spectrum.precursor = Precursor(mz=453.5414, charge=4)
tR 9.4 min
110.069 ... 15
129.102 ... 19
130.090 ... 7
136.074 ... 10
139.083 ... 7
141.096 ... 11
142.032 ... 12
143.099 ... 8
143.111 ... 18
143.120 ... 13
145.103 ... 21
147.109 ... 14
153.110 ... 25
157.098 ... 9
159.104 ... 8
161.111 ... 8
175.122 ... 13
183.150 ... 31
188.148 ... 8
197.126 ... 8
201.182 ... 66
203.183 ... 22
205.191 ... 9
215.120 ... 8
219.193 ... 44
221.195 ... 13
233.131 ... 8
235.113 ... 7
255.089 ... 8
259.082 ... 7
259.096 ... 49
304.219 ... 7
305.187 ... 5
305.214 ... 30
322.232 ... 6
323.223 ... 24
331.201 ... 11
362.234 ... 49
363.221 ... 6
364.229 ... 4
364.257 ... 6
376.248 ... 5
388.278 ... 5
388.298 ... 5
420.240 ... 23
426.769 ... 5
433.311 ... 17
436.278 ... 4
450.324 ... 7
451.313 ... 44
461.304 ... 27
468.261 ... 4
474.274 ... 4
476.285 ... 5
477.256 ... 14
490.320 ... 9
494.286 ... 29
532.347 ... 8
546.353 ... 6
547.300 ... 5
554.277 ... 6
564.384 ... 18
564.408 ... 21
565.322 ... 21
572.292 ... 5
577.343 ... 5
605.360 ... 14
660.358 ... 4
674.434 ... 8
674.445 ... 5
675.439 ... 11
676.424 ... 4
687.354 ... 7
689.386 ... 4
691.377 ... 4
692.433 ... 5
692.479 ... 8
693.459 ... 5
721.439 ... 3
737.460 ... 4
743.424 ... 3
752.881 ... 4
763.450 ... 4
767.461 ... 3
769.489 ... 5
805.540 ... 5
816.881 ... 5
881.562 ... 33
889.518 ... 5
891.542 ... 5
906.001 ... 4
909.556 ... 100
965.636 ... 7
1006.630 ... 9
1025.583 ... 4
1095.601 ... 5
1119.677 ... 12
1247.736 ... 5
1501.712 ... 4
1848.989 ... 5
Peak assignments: 305.214 tag ion; 420.240 b1; 433.311 y1-H2O; 451.313 y1; 477.256 b2; 564.408 y2; 674.445 y3-H2O; 675.439 y3-NH3; 692.479 y3; 805.540 y4; 881.562 a3; 891.542 b3-H2O; 909.556 b3; 1006.630 b4; 1119.677 b5; 1247.736 b6
Best candidate: [iTRAQ8plex]-DGK[iTRAQ8plex]PIQLK[iTRAQ8plex] [very high]
Elemental formula: C61[13C]21H143N20[15N]3O21
Precursor error: -4.4 ppm
Backbone bonds with an ion: 7 of 7
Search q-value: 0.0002
Order not fixed by the main ion series: none

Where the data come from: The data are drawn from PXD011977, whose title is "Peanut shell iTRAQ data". Taxonomy: Arachis hypogaea. Sample conditions: run type: fraction series; material: shell; extract: high-pH reversed-phase peptide fraction; itraq channels: mixed treatment conditions. Proteolysis: trypsin. Instrument | TripleTOF 5600.